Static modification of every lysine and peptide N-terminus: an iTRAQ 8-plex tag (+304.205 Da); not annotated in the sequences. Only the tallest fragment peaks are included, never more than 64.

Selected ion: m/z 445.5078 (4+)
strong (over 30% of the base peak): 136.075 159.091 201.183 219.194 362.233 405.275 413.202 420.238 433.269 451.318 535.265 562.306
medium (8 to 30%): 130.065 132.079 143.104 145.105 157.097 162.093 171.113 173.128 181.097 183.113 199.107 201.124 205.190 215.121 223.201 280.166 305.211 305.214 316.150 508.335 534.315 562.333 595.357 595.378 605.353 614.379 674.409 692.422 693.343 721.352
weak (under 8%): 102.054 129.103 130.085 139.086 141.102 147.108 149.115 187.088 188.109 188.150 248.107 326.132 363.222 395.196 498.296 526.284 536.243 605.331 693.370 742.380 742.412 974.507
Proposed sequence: GAEPTVDLPSGK
P(correct): 99%
Runners-up: none
Modified residues: only the fixed ones; Elemental formula: C64[13C]14H131N19[15N]2O25; Calculated monoisotopic mass: 1778.0035 Da; Error: -0.8 ppm; Protein match: DNA-binding protein (TEU_00370, A0A097QR10); Residues: 75-86; Neutral mass: 1778.002 Da
Interpreted peaks:
102.054 → Imm-E
305.211 → cleaved tag
316.150 → int. TVD
362.233 → b1
405.275 → a2
413.202 → int. PTVD
433.269 → b2
451.318 → y1
508.335 → y2
526.284 → int. PTVDL
534.315 → a3
562.306 → b3
595.378 → y3
674.409 → y4-H2O
692.422 → y4
974.507 → b7

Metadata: Sample origin: Thermococcus eurythermalis. Sample conditions: strain: A501; material: cells; medium: Thermococcales rich medium; time: mid-exponential phase; mixed conditions: pH 4, pH 7 (control), pH 9; genome: CP008887-CP008888. Protein cleavage by trypsin. The mass spectrometer was TripleTOF 5600.